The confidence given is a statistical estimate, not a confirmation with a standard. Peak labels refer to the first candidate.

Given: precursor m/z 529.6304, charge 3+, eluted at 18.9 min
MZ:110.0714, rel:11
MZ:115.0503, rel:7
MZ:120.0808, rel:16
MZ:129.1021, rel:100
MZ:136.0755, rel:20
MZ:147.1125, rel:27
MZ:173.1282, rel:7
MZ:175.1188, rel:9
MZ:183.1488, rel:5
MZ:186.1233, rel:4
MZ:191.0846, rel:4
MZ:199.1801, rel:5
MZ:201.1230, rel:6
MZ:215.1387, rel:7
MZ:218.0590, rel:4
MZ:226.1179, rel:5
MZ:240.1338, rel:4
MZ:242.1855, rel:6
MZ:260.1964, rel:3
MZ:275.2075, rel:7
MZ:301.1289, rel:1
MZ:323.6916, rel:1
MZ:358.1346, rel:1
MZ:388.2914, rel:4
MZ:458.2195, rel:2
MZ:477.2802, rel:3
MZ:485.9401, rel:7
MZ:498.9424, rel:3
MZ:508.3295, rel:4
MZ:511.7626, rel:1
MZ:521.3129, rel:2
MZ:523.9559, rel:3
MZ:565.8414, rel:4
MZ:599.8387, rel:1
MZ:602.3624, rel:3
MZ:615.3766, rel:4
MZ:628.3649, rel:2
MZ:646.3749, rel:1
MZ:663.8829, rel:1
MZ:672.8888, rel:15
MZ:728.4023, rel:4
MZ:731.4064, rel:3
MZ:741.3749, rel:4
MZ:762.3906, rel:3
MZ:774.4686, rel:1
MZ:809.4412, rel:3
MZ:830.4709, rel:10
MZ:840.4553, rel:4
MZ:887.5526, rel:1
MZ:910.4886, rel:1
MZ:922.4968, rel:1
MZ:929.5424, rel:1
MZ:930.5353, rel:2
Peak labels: 129.1021 -> y1-H2O, 147.1125 -> y1, 672.8888 -> y11^2, 115.0503 -> b2, 275.2075 -> y2, 615.3766 -> y10^2, 508.3295 -> y8^2, 565.8414 -> y9^2, 728.4023 -> y12-NH3^2, 388.2914 -> y3, 523.9559 -> p-NH3^3, 628.3649 -> y5-H2O, 663.8829 -> y11-H2O^2, 646.3749 -> y5, 358.1346 -> b4, 887.5526 -> y7, 774.4686 -> y6, 323.6916 -> y5^2
Candidates: {"GGQDVDKLKEELKK": "99%"}
Modified residues: none | Elemental formula: C68H119N19O24 | Precursor error: +1.2 ppm | Intensity explained: 52% | Bonds covered: 11 of 13 | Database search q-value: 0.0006 | Neutral mass: 1585.869 Da | Order not shown by the fragments: none

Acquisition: The sample was digested using trypsin. Instrument used: Q Exactive HF.